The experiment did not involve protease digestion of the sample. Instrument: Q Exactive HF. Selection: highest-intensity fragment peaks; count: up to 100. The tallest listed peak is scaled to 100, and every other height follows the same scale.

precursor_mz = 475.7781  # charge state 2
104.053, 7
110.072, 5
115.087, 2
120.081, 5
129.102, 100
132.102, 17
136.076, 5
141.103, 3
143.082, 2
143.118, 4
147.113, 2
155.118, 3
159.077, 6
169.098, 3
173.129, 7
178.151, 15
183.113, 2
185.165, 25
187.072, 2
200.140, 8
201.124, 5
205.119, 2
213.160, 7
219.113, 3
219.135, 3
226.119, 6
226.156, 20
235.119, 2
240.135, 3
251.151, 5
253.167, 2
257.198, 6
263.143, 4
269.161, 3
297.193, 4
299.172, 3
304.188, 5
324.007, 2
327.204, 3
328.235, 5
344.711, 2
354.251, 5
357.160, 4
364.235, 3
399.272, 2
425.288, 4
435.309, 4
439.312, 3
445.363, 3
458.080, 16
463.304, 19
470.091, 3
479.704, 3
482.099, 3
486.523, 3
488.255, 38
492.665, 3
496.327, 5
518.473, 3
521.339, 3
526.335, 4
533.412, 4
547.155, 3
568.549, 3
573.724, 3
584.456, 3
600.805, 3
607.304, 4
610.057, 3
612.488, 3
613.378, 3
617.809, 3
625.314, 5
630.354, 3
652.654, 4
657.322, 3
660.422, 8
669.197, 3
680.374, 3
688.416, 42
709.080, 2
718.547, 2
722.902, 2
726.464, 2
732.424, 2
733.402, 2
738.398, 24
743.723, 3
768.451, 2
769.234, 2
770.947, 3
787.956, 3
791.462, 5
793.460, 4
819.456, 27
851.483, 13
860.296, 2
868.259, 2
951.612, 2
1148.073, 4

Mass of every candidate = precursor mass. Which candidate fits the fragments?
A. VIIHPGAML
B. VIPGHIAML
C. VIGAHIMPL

Result: A, VIIHPGAML. Matched b and y fragment ions: 11 for A, 8 for B and 5 for C.

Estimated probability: 99%
Peak assignments: 104.053 is Imm-M, 110.072 is Imm-H, 132.102 is y1, 185.165 is a2, 213.160 is b2, 226.119 is internal PGA, 263.143 is y2, 344.711 is b7 2+, 357.160 is internal PGAM, 364.235 is internal IIH, 435.309 is a4, 463.304 is b4, 488.255 is y5, 625.314 is y6, 660.422 is a7, 688.416 is b7, 738.398 is y7, 791.462 is a8, 819.456 is b8, 851.483 is y8